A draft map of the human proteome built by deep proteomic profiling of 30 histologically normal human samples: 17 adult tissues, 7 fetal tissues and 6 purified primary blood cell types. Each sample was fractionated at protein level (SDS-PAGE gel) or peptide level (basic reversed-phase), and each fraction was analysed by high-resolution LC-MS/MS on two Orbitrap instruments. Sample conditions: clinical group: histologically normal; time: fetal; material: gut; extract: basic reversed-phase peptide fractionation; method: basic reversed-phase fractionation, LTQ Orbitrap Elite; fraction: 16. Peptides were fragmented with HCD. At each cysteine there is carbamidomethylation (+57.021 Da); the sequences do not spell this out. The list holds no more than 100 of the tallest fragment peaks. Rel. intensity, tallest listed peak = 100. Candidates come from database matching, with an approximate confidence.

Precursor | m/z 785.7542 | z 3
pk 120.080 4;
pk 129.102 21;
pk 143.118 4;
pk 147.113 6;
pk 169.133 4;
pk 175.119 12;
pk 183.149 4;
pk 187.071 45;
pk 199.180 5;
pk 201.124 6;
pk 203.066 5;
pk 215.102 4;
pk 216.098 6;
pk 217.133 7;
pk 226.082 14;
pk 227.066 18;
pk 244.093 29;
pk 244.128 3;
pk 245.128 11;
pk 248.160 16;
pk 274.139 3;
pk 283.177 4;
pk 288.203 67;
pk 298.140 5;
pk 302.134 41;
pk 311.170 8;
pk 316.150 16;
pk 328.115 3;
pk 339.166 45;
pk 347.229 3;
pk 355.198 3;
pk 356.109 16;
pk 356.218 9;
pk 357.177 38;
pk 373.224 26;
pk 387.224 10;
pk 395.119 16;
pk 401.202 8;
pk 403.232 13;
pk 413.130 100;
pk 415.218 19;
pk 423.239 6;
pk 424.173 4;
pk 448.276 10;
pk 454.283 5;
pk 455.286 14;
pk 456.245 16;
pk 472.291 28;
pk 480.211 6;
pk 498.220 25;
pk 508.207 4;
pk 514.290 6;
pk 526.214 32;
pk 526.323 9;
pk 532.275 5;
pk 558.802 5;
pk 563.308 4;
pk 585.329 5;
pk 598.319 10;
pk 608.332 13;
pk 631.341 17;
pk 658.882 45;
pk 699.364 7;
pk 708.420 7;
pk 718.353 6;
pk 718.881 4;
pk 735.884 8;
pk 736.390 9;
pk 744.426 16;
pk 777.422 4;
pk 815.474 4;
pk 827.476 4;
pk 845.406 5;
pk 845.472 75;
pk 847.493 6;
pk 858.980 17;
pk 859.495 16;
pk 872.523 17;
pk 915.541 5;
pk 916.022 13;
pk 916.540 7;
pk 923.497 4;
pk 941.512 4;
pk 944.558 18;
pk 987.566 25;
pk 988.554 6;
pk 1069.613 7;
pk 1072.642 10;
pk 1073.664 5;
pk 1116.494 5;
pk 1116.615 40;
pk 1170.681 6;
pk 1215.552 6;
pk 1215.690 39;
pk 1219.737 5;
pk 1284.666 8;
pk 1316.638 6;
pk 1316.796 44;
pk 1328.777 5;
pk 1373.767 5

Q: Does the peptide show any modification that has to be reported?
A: Yes - cyclisation to pyroglutamate on the N-terminus.

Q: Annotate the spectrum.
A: 147.113: y1; 248.160: y2; 347.229: y3; 448.276: y4; 563.308: y5; 845.472: y8; 423.239: y8++; 1072.642: y10; 658.882: y12++; 708.420: y13++; 858.980: y16++; 227.066: b2; 356.109: b3; 413.130: b4; 526.214: b5; 129.102: y1-H2O; 395.119: b4-H2O; 508.207: b5-H2O; 328.115: a3; 498.220: a5; 283.177: internal PGK; 298.140: internal LSD-H2O; 302.134: internal SDV; 316.150: internal LSD; 373.224: internal PFK; 401.202: internal SDVV; 415.218: internal LSDV; 472.291: internal VPFK; 598.319: internal PGKDTV; 120.080: imm F

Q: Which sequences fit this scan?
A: [-17.0265]-QDEGLLSDVVPFKVPGKDTVTK (99%)

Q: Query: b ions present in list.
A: b2, b3, b4 and b5.

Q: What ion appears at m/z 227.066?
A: The signal at m/z 227.066 corresponds to b2, namely the first 2 residues (QD), charge 1+.